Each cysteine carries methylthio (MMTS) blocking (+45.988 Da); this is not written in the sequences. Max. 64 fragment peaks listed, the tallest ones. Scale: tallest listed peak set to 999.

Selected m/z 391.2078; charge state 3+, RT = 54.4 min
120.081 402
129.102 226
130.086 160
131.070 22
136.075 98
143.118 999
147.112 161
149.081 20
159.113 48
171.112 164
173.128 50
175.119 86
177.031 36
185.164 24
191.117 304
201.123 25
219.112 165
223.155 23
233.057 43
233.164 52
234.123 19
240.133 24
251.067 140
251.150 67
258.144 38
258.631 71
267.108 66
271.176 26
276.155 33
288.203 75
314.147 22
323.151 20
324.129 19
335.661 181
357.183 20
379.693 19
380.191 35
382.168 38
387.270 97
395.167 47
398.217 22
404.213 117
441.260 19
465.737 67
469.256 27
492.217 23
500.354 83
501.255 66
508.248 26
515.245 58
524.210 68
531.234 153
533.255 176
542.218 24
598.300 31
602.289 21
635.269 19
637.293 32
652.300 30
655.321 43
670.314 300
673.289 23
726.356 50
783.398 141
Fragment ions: 120.081 = immonium F, 129.102 = y1-H2O, 130.086 = y1-NH3, 143.118 = a2, 147.112 = y1, 171.112 = b2, 191.117 = int(AF-CO), 219.112 = int(AF), 223.155 = int(LH-CO), 251.150 = int(LH), 258.144 = y2-H2O, 267.108 = int(HE), 276.155 = y2, 324.129 = int(HEG), 335.661 = y6^2, 380.191 = int(LHE), 395.167 = int(HEGA), 398.217 = int(FLH), 404.213 = y4, 465.737 = y8^2, 469.256 = int(AFLH), 501.255 = y9^2, 515.245 = y5-H2O, 533.255 = y5, 652.300 = y6-H2O, 670.314 = y6, 783.398 = y7
Best match: GLAFLHEGAEK
Confidence: 99%
Modifications: none
Elemental formula: C53H82N14O16
Monoisotopic mass: 1170.6033 Da
Mass error: -1.5 ppm
Matched intensity: 71%
Bond coverage: 8 of 10
Source protein: non-specific serine/threonine protein kinase (AXG93_1962s1450, A0A176WDH3)
Residues: 209-219
Organism: Marchantia polymorpha
Neutral mass: 1170.602 Da
Order not fixed by the main ion series: G1-L2, G8-A9

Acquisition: The sample was obtained from Marchantia polymorpha. Peptides were generated by digestion with trypsin. Acquisition: HCD on Orbitrap Exploris 480.